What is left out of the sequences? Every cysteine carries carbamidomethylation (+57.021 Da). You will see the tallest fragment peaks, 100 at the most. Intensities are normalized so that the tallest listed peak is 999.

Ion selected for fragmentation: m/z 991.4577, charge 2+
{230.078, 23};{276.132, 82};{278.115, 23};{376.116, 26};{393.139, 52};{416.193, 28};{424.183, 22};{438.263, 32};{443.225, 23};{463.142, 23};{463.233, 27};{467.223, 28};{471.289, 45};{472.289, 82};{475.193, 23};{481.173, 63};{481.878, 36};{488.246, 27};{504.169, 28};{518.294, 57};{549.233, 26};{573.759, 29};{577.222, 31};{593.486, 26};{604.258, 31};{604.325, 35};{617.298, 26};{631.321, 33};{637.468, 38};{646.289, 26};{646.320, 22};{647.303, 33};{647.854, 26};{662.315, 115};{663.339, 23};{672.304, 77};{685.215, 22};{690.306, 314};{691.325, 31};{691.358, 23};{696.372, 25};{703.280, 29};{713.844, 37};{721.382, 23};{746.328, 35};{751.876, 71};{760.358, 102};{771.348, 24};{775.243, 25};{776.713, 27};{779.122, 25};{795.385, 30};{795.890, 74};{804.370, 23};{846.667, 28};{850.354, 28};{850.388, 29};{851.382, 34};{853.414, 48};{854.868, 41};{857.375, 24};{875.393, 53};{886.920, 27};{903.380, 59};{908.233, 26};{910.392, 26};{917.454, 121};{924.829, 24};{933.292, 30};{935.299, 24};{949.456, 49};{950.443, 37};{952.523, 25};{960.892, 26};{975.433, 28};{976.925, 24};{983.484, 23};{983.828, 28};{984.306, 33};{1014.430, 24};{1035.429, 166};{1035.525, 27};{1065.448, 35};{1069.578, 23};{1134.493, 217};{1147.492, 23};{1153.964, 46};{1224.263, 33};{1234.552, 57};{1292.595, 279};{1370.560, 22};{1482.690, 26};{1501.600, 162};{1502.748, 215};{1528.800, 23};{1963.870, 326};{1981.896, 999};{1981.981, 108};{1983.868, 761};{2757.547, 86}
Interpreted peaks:
- 604.325: y5
- 691.358: y6
- 917.454: y8
- 1292.595: y11
- 751.876: y13^2
- 795.385: y14^2
- 278.115: b2
- 393.139: b3
- 577.222: b5
- 690.306: b6
- 1065.448: b9
- 376.116: b3-NH3
- 463.142: b4-NH3
- 672.304: b6-H2O
- 662.315: a6
- 1981.896: p
Ranked matches: {"YNDSPIPDYPESSEQLK": "99%"}
PTMs: none
Elemental formula: C87H128N20O33
Monoisotopic mass: 1980.8953 Da
Precursor error: +2.8 ppm
Share of listed intensity explained: 33%
Measured neutral mass: 1980.901 Da

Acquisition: The proteins underwent trypsin digestion. Spectra from timsTOF Pro.